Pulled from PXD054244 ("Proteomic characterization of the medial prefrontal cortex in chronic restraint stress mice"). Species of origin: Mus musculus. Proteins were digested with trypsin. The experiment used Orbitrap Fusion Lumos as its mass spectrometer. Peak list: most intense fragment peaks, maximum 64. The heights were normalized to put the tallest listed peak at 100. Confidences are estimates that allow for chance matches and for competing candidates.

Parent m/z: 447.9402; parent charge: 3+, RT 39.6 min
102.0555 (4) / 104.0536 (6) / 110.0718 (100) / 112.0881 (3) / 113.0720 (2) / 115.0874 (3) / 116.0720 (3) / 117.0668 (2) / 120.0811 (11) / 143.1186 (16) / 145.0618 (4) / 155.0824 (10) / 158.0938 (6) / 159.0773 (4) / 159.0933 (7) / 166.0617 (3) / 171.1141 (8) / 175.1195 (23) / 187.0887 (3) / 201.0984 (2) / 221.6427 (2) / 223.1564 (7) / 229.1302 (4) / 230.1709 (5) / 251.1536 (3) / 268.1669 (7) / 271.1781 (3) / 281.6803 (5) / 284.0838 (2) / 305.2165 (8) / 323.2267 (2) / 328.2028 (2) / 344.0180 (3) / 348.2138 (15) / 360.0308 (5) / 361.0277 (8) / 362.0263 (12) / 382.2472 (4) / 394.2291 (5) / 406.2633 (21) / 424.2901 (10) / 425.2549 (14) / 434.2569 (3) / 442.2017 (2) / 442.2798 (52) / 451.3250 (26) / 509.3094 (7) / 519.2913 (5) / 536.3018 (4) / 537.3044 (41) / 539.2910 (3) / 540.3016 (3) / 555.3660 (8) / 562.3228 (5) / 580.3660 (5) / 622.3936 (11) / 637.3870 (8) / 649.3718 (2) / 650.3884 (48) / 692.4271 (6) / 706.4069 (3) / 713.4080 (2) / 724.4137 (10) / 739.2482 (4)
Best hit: [+304.2071]-TMIHIPGLR (99%)
Molecular formula: C54[13C]7H105N15[15N]2O14S | Mass error: +4.8 ppm | Intensity explained: 66% | Backbone bonds with an ion: 6 of 8 | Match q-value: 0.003 | From protein: Adenomatous polyposis coli protein (Apc, Q61315) | Protein's organism: Mus musculus | Precursor neutral mass: 1340.799 Da | Order not shown by the fragments: P6-L8
Ions assigned:
y1 +R 175.1195
y4 +PGL 442.2798
y4++ 221.6427
y5 +I 555.3660
y6 +H 692.4271
b1 +[+304.2071]-T 406.2633
b2 +M 537.3044
b3 +I 650.3884
b4++ +H 394.2291
y1-NH3 158.0938
y2-NH3 271.1781
y3-NH3 328.2028
y4-NH3 425.2549
b2-H2O 519.2913
a2 509.3094
a3 622.3936
internal GL-CO 143.1186
internal PG 155.0824
internal GL 171.1141
internal IPG 268.1669
immonium M 104.0536
immonium H 110.0718
immonium R-NH3 112.0881
intact tag 305.2165